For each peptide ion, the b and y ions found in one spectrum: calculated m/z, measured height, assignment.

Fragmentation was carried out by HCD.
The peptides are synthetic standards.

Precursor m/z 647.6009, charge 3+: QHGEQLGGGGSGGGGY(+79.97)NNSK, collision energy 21
147.113;200 [y1]
234.145;500 [y2]
266.125;200 [b2]
347.169;200 [b6^2]
348.188;300 [y3]
375.680;300 [b7^2]
381.645;600 [y6^2]
404.191;300 [b8^2]
410.155;2800 [y7^2]
432.702;1100 [b9^2]
438.666;4399 [y8^2]
452.189;300 [b4]
461.212;2800 [b10^2]
462.231;900 [y4]
467.177;10000 [y9^2]
504.728;5000 [b11^2]
510.693;5000 [y10^2]
533.239;2900 [b12^2]
539.203;2400 [y11^2]
561.750;4900 [b13^2]
567.714;2300 [y12^2]
580.247;1100 [b5]
590.260;2700 [b14^2]
596.225;2500 [y13^2]
618.771;900 [b15^2]
624.736;3999 [y14^2]
681.278;1400 [y15^2]
693.331;2300 [b6]
705.260;1000 [y5]
740.286;800 [b16^2]
745.307;100 [y16^2]
750.353;1300 [b7]
762.282;2900 [y6]
797.308;100 [b17^2]
807.374;900 [b8]
819.303;4900 [y7]
838.339;100 [y18^2]
854.329;500 [b18^2]
864.396;1200 [b9]
876.325;5298 [y8]
897.845;300 [b19^2]
921.417;2000 [b10]
933.346;6802 [y9]
1008.449;2400 [b11]
1020.378;1300 [y10]
1065.471;800 [b12]
1077.400;400 [y11]
1122.492;500 [b13]
1134.421;100 [y12]
1191.443;200 [y13]
1248.464;400 [y14]

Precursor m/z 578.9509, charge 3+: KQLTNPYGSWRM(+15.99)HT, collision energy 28
120.066;1501 [y1]
257.124;1000 [y2]
257.161;1501 [b2]
341.698;1000 [b6^2]
370.245;1000 [b3]
417.190;500 [y6^2]
445.701;1000 [y7^2]
560.261;1000 [y4]
575.759;7002 [y9^2]
585.336;10000 [b5]
632.780;2000 [y10^2]
666.346;500 [b11^2]
682.388;1000 [b6]
683.304;2500 [y11^2]
739.846;8001 [y12^2]
746.340;1000 [y5]
803.875;5000 [y13^2]
808.394;1000 [b13^2]
833.372;1000 [y6]
890.394;5000 [y7]
1150.510;1000 [y9]

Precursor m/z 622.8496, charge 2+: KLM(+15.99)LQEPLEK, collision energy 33
147.113;4417 [y1]
242.186;1299 [b2]
276.155;3897 [y2]
315.686;390 [b5^2]
372.200;519 [y6^2]
380.207;909 [b6^2]
389.239;1299 [y3]
428.733;779 [b7^2]
485.276;260 [b8^2]
486.292;10000 [y4]
502.306;649 [b4]
558.802;390 [y9^2]
615.335;1818 [y5]
630.364;1169 [b5]
743.393;1818 [y6]
759.407;5978 [b6]
856.477;3247 [y7]
969.544;2078 [b8]
1003.513;2728 [y8]
1098.586;1299 [b9]
1116.597;1818 [y9]

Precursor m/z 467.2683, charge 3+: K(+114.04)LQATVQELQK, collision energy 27
147.113;1300 [y1]
242.648;300 [b3^2]
275.171;1000 [y2]
323.182;500 [y5^2]
328.690;1000 [b5^2]
356.229;1801 [b2]
372.716;700 [y6^2]
378.224;100 [b6^2]
388.255;1400 [y3]
423.240;300 [y7^2]
442.253;1200 [b7^2]
484.288;2400 [b3]
506.775;200 [b8^2]
517.298;3799 [y4]
555.325;2800 [b4]
627.346;1600 [b10^2]
645.357;10000 [y5]
656.373;4500 [b5]
744.425;4399 [y6]
755.441;1200 [b6]
845.473;1400 [y7]
883.500;100 [b7]
916.510;1400 [y8]
1012.542;300 [b8]

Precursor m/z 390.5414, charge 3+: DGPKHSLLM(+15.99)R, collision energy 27
173.056;1020 [b2]
175.119;1938 [y1]
218.123;510 [y3^2]
268.135;2551 [b5^2]
274.665;510 [y4^2]
311.651;2857 [b6^2]
318.181;612 [y5^2]
322.154;2347 [y2]
368.193;1122 [b7^2]
386.710;1224 [y6^2]
398.203;306 [b4]
424.735;408 [b8^2]
435.238;10000 [y3]
450.758;817 [y7^2]
498.253;306 [b9^2]
499.284;1327 [y8^2]
527.795;1837 [y9^2]
535.262;1224 [b5]
548.323;2245 [y4]
622.294;2040 [b6]
635.354;1837 [y5]
735.378;408 [b7]
772.413;714 [y6]

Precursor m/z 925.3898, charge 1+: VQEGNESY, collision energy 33
182.081;1500 [y1]
228.134;10000 [b2]
269.113;1400 [y2]
357.177;3201 [b3]
398.156;400 [y3]
414.198;1000 [b4]
512.199;1000 [y4]
528.241;1200 [b5]
569.220;400 [y5]
657.284;3101 [b6]
698.263;1100 [y6]
744.316;500 [b7]
826.321;400 [y7]

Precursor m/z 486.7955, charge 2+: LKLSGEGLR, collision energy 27
175.119;300 [y1]
242.186;3301 [b2]
345.224;400 [y3]
355.270;1200 [b3]
430.253;4099 [y8^2]
442.302;200 [b4]
474.267;100 [y4]
531.289;1100 [y5]
618.321;4299 [y6]
731.405;10000 [y7]
859.500;200 [y8]

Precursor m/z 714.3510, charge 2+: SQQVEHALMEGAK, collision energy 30
147.113;2700 [y1]
216.098;7100 [b2]
218.150;700 [y2]
275.171;4700 [y3]
344.156;6602 [b3]
404.214;1801 [y4]
428.721;500 [y8^2]
443.225;1100 [b4]
535.254;2800 [y5]
606.806;3899 [y11^2]
648.339;3301 [y6]
709.326;2100 [b6]
719.376;5000 [y7]
780.363;2400 [b7]
856.435;7300 [y8]
893.448;2600 [b8]
985.477;10000 [y9]
1024.488;1600 [b9]
1084.546;7402 [y10]
1153.531;1000 [b10]
1210.552;700 [b11]
1212.604;3999 [y11]
1281.589;900 [b12]

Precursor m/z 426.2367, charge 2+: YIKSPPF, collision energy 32
166.086;2800 [y1]
263.139;5000 [y2]
295.171;1100 [b5^2]
343.697;600 [b6^2]
360.192;10000 [y3]
447.224;1000 [y4]
492.282;1700 [b4]
575.319;1801 [y5]
589.334;1500 [b5]

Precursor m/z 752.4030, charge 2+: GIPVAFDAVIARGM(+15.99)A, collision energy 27
171.113;200 [b2]
268.166;2000 [b3]
294.112;300 [y3]
367.234;300 [b4]
438.271;700 [b5]
450.213;500 [y4]
521.250;1000 [y5]
585.340;300 [b6]
634.334;1300 [y6]
667.350;10000 [y13^2]
700.366;400 [b7]
707.879;200 [b14^2]
733.403;900 [y7]
771.404;200 [b8]
804.440;1100 [y8]
870.472;200 [b9]
919.467;1600 [y9]
1066.535;2000 [y10]
1137.572;2400 [y11]
1236.641;400 [y12]
1333.693;600 [y13]

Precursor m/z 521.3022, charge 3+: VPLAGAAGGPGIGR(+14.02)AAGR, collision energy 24
197.128;1818 [b2]
310.213;1091 [b3]
381.250;1455 [b4]
438.271;364 [b5]
463.270;364 [y10^2]
491.781;2547 [y11^2]
509.308;546 [b6]
527.299;3275 [y12^2]
562.818;2000 [y13^2]
580.345;546 [b7]
591.329;10000 [y14^2]
626.847;9458 [y15^2]
683.389;6732 [y16^2]
731.916;1818 [y17^2]

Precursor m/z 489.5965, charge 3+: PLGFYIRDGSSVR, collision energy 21
211.144;1100 [b2]
268.166;200 [b3]
415.234;100 [b4]
526.778;500 [y9^2]
600.312;400 [y10^2]
628.823;10000 [y11^2]
685.365;3401 [y12^2]

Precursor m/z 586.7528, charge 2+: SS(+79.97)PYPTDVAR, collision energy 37
175.119;1200 [y1]
246.156;300 [y2]
329.680;1300 [y6^2]
345.224;1700 [y3]
352.090;100 [b3]
411.211;200 [y7^2]
459.738;200 [y8^2]
460.251;500 [y4]
561.299;700 [y5]
658.352;10000 [y6]
821.415;6299 [y7]
918.468;1300 [y8]

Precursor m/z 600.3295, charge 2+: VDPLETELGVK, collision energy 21
215.103;700 [b2]
493.282;10000 [y9^2]
550.795;500 [y10^2]
554.282;100 [b5]
646.377;300 [y6]
775.420;400 [y7]
888.504;100 [y8]
985.556;1000 [y9]